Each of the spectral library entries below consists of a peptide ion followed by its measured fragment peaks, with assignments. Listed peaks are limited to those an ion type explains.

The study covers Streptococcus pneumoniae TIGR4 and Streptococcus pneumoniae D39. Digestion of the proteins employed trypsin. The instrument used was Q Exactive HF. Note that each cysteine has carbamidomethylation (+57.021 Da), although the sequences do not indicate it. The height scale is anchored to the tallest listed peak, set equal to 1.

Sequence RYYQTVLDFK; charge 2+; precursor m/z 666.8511
(120.081 0.85) = imm. F
(129.102 0.61) = y1-18
(130.087 0.50) = y1-17
(147.113 0.70) = y1
(294.180 0.93) = y2
(409.214 0.17) = y3
(712.353 0.17) = b5
(811.402 0.31) = b6
(1039.509 1.00) = b8
Conf.: very high